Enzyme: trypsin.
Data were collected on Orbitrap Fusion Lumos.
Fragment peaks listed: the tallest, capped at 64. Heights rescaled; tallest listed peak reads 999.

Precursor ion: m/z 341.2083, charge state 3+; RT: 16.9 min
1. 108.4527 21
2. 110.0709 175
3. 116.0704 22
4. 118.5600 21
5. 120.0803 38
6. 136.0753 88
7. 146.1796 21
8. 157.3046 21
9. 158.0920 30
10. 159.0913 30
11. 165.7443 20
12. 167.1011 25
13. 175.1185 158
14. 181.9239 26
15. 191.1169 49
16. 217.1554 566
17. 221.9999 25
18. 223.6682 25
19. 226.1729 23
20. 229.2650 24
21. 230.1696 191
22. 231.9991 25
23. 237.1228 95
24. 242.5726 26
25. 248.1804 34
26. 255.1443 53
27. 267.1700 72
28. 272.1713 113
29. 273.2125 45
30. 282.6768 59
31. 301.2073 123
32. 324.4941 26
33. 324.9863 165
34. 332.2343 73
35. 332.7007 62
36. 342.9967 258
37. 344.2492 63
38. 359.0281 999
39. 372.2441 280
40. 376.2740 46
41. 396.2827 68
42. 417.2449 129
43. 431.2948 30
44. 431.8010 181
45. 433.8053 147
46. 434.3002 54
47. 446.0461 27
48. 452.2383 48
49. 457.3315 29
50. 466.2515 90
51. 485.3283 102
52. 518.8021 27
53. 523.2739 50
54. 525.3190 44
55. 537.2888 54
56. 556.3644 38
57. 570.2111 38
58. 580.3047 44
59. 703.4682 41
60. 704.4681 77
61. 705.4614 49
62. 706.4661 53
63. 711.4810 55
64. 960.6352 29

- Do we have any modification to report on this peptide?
  Yes. Modification list: a TMT 6/10/11-plex tag on the N-terminus.

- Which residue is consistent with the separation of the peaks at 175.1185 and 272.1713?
  Observed 97.0528, residue mass 97.0528, matched to proline (P).

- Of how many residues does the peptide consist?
  8 residues.

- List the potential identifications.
  1) [TMT6plex]-AALAGHPR (firm, 98%)

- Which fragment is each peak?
  * 372.2441 = b2
* 230.1696 = whole tag
* 110.0709 = imm H
* 175.1185 = y1
* 301.2073 = b1
* 272.1713 = y2
* 485.3283 = b3
* 466.2515 = y4
* 344.2492 = a2
* 537.2888 = y5
* 255.1443 = y2-NH3
* 273.2125 = a1
* 556.3644 = b4
* 158.0920 = y1-NH3
* 457.3315 = a3